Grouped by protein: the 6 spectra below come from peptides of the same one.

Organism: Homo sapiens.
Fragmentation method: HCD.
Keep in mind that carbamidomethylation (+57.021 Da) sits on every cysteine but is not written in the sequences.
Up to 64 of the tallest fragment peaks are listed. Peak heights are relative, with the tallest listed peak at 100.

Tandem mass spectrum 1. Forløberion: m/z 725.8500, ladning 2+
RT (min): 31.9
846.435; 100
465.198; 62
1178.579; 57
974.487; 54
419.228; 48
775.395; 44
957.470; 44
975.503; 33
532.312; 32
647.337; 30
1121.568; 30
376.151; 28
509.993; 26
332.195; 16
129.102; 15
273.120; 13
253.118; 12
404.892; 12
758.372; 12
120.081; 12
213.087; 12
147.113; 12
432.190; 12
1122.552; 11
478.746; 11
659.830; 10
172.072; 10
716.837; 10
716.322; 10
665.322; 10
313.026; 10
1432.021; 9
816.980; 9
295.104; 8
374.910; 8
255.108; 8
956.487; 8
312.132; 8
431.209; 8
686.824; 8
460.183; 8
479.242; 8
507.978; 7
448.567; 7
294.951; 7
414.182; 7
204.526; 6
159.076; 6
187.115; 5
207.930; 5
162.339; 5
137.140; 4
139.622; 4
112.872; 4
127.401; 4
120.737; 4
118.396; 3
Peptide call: NGTGFQAQDISGQK
Probability: 99%
Ion assignments: 846.435 (y8); 1178.579 (y11); 974.487 (y9); 419.228 (y4); 775.395 (y7); 957.470 (y9-NH3); 532.312 (y5); 647.337 (y6); 1121.568 (y10); 332.195 (y3); 129.102 (y1-H2O); 273.120 (b3); 758.372 (y7-NH3); 120.081 (Imm-F); 147.113 (y1); 478.746 (y9-H2O++); 659.830 (y13-H2O++); 172.072 (b2); 716.837 (precursor-H2O++); 255.108 (b3-H2O); 956.487 (y9-H2O); 312.132 (b4-H2O); 460.183 (b5-NH3); 479.242 (y9-NH3++); 159.076 (GT internal)

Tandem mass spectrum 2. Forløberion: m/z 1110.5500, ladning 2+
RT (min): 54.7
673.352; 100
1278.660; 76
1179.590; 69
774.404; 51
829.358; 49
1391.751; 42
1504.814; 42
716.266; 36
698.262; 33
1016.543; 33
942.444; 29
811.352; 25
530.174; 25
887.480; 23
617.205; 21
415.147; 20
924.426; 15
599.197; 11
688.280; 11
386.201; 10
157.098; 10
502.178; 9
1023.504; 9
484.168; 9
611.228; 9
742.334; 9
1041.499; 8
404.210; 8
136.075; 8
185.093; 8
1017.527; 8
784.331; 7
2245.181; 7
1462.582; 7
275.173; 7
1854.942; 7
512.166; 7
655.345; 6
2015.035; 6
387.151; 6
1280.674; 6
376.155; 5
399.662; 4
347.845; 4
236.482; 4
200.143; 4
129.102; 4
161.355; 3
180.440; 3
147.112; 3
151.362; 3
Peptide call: SPSDDDVLIVYELTPTAEQK
Probability: 99%
Ion assignments: 673.352 (y6); 1278.660 (y11); 1179.590 (y10); 774.404 (y7); 829.358 (b8); 1391.751 (y12); 1504.814 (y13); 716.266 (b7); 698.262 (b7-H2O); 1016.543 (y9); 942.444 (b9); 811.352 (b8-H2O); 530.174 (PSDDD internal); 887.480 (y8); 617.205 (b6); 415.147 (PSDD internal); 924.426 (b9-H2O); 599.197 (b6-H2O); 688.280 (a7); 386.201 (y3-H2O); 157.098 (a2); 502.178 (b5); 1023.504 (b10-H2O); 484.168 (b5-H2O); 1041.499 (b10); 404.210 (y3); 136.075 (Imm-Y); 185.093 (b2); 275.173 (y2); 655.345 (y6-H2O); 387.151 (b4); 129.102 (y1-H2O); 147.112 (y1)

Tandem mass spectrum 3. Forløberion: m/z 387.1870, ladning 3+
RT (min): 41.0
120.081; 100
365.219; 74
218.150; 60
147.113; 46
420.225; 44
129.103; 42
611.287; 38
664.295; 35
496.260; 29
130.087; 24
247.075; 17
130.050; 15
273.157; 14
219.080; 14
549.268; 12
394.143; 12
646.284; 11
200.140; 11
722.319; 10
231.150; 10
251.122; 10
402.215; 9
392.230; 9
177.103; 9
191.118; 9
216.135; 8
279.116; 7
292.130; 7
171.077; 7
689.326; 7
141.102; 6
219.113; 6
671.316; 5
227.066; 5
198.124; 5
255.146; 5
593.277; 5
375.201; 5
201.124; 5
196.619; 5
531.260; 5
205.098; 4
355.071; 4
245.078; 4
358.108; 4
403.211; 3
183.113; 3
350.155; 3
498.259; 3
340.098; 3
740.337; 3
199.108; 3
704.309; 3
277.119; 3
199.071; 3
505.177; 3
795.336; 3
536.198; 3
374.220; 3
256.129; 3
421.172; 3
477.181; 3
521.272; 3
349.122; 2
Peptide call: KSGFEDMFAK
Probability: 99%
Ion assignments: 120.081 (Imm-F); 365.219 (y3); 218.150 (y2); 147.113 (y1); 420.225 (b4); 129.103 (y1-H2O); 611.287 (y5); 664.295 (b6); 496.260 (y4); 130.087 (y1-NH3); 247.075 (DM internal); 273.157 (b3); 219.080 (DM-CO internal); 549.268 (b5); 394.143 (DMF internal); 646.284 (b6-H2O); 200.140 (y2-H2O); 722.319 (y6-H2O); 251.122 (MF-CO internal); 402.215 (b4-H2O); 392.230 (a4); 177.103 (GF-CO internal); 191.118 (FA-CO internal); 216.135 (b2); 279.116 (MF internal); 292.130 (SGF internal); 219.113 (FA internal); 227.066 (ED-H2O internal); 198.124 (b2-H2O); 255.146 (b3-H2O); 593.277 (y5-H2O); 201.124 (y2-NH3); 531.260 (b5-H2O); 205.098 (GF internal); 245.078 (ED internal); 183.113 (y3++); 350.155 (MFA internal); 740.337 (y6); 199.108 (b2-NH3); 277.119 (FE internal); 795.336 (b7); 256.129 (b3-NH3); 421.172 (SGFE internal); 521.272 (a5)

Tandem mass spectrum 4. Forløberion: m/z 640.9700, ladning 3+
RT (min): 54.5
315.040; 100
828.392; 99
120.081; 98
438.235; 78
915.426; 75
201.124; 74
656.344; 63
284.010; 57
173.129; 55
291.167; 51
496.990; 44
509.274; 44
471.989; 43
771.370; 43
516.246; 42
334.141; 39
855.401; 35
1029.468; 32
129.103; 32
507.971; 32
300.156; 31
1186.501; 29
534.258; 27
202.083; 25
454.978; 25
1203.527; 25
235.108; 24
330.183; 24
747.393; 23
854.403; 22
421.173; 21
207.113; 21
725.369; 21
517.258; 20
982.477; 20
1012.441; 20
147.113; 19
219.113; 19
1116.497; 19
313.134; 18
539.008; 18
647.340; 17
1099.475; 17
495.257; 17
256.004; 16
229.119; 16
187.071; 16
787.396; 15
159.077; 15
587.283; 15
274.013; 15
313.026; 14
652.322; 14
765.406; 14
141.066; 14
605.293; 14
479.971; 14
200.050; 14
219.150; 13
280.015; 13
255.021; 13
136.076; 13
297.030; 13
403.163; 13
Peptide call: LSFADLASSNSGDFAFGSK
Probability: 99%
Ion assignments: 828.392 (y8); 120.081 (Imm-F); 438.235 (y4); 915.426 (y9); 201.124 (b2); 656.344 (y6); 173.129 (a2); 291.167 (y3); 509.274 (y5); 771.370 (y7); 516.246 (b5-H2O); 334.141 (FAD internal); 1029.468 (y10); 129.103 (y1-H2O); 300.156 (ADL internal); 1186.501 (y12-NH3); 534.258 (b5); 202.083 (SN internal); 1203.527 (y12); 235.108 (SF internal); 330.183 (b3-H2O); 421.173 (SFAD internal); 207.113 (SF-CO internal); 1012.441 (y10-NH3); 147.113 (y1); 219.113 (FA internal); 1116.497 (y11); 647.340 (b6); 1099.475 (y11-NH3); 229.119 (DL internal); 187.071 (AD internal); 787.396 (b8-H2O); 159.077 (AS internal); 141.066 (AS-H2O internal)

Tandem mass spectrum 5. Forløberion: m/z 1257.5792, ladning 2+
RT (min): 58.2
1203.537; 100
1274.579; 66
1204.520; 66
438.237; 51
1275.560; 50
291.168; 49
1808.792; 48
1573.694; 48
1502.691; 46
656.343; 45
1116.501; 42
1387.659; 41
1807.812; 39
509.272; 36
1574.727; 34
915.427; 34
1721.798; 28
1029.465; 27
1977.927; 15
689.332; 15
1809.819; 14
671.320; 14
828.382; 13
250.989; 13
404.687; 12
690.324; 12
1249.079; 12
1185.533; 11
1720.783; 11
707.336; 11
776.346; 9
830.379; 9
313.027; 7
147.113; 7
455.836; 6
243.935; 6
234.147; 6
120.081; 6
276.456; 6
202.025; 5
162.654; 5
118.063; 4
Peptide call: GFGSSTGLSFADLASSNSGDFAFGSK
Probability: 99%
Ion assignments: 1203.537 (y12); 1274.579 (y13); 438.237 (y4); 291.168 (y3); 1573.694 (y16); 1502.691 (y15); 656.343 (y6); 1116.501 (y11); 1387.659 (y14); 1807.812 (y18); 509.272 (y5); 915.427 (y9); 1029.465 (y10); 1977.927 (y20); 689.332 (b8-H2O); 828.382 (y8); 1249.079 (precursor-NH3++); 1185.533 (y12-H2O); 1720.783 (y17); 707.336 (b8); 776.346 (b9-H2O); 147.113 (y1); 234.147 (y2); 120.081 (Imm-F)

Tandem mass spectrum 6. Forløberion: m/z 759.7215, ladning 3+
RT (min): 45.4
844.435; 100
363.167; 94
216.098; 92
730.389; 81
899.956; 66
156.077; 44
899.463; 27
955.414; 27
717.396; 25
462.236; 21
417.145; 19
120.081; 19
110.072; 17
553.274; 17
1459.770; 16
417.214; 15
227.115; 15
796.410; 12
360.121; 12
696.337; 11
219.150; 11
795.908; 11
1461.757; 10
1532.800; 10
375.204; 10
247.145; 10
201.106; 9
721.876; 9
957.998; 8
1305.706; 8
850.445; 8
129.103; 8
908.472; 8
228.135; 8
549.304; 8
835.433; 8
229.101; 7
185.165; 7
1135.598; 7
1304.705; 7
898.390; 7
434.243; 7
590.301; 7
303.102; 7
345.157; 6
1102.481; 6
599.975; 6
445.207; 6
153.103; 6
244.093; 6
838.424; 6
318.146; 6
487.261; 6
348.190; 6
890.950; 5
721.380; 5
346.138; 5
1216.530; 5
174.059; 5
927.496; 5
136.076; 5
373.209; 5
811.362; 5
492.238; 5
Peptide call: TNFVQPMPGEGLRPSLPTQAH
Probability: 99%
Ion assignments: 844.435 (y16++); 363.167 (b3); 216.098 (b2); 730.389 (y14++); 899.956 (y17-NH3++); 156.077 (y1); 899.463 (y17-H2O++); 462.236 (b4); 120.081 (Imm-F); 110.072 (Imm-H); 553.274 (y5); 1459.770 (y14); 417.214 (y8-NH3++); 227.115 (y2); 796.410 (y15++ 13C); 219.150 (FV-CO internal); 795.908 (y15++); 375.204 (FVQ internal); 247.145 (FV internal); 201.106 (PM-CO internal); 721.876 (y14-NH3++); 957.998 (y18++); 1305.706 (y12); 850.445 (y8); 908.472 (y17++); 228.135 (VQ internal); 835.433 (y16-H2O++); 229.101 (PM internal); 434.243 (a4); 590.301 (b5); 345.157 (b3-H2O); 445.207 (b4-NH3); 244.093 (GEG internal); 721.380 (y14-H2O++); 346.138 (b3-NH3)

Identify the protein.
E3 SUMO-protein ligase RanBP2 (RANBP2, P49792).